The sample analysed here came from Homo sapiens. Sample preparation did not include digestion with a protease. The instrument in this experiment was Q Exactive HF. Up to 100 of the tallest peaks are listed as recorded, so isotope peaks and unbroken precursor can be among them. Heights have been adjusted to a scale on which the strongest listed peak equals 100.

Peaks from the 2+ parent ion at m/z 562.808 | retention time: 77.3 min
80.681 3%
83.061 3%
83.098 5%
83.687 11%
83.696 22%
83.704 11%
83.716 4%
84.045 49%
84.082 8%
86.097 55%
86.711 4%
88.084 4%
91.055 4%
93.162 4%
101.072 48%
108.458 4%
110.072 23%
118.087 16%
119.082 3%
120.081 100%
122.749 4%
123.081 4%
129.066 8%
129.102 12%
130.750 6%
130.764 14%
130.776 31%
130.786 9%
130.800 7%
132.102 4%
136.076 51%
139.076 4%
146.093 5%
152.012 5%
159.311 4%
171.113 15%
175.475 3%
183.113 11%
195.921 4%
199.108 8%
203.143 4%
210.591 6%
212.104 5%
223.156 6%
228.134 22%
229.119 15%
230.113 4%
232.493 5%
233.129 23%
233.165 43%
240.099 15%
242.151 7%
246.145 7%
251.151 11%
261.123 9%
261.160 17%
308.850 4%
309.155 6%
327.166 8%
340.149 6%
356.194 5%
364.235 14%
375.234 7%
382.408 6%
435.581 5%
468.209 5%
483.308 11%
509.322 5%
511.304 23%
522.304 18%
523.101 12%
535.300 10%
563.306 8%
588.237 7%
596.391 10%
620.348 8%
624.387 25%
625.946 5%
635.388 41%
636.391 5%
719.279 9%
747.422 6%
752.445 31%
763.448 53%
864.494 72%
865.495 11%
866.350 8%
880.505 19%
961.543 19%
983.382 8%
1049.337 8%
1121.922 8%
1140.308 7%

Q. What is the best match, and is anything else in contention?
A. YPTQLFRTV
Estimated confidence: 0.99
Close rivals: none close

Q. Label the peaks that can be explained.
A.
118.087  y1
375.234  y3
522.304  y4
635.388  y5
763.448  y6
864.494  y7
961.543  y8
261.123  b2
233.129  a2
309.155  PTQ-H2O internal
327.166  PTQ internal
84.045  immonium Q-NH3
86.097  immonium L/I
101.072  immonium Q
120.081  immonium F
136.076  immonium Y
636.391  y5 13C
865.495  y7 13C

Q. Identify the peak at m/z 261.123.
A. The ion b2 accounts for m/z 261.123: the first 2 residues (YP), charge 1+.

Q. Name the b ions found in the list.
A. b2.